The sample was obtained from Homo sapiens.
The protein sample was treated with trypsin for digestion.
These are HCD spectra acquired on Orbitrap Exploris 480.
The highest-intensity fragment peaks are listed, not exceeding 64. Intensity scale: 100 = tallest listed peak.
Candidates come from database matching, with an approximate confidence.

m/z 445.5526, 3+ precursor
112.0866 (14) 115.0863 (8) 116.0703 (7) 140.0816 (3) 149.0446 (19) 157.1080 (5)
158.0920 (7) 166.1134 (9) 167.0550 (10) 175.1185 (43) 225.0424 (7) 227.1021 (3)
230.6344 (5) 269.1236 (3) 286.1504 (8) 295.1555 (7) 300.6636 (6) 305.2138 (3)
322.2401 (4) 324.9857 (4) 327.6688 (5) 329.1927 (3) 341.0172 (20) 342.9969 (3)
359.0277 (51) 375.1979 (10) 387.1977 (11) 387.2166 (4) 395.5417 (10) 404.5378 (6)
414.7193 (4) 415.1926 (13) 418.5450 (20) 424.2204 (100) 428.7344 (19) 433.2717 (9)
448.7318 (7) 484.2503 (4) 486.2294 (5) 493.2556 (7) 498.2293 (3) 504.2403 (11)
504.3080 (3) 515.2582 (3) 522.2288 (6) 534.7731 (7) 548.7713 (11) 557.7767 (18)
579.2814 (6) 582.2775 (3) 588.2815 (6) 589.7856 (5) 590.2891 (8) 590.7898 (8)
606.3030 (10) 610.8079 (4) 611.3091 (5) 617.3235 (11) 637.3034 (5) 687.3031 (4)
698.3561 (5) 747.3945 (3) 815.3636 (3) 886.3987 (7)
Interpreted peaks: 112.0866: imm R-NH3, 157.1080: y1-H2O, 158.0920: y1-NH3, 175.1185: y1, 269.1236: b2-NH3, 286.1504: b2, 375.1979: y3, 387.1977: a3, 387.2166: y6++, 415.1926: b3, 424.2204: precursor-CH4SO+++, 486.2294: y4-H2O, 498.2293: b4-CH4SO, 504.2403: y4, 617.3235: y5
Putative peptide: REEM[+15.9949]RLEAER
Reliability: very high, 99%
Other candidates: none
Modified residues: oxidation on M4
Formula: C52H91N19O20S
Precursor error: -3.6 ppm
Share of listed intensity explained: 39%
Cleavages seen: 7 of 9
Protein match: Caldesmon (CALD1, Q05682)
Residues whose order the peaks leave open: R1-E2, A8-E9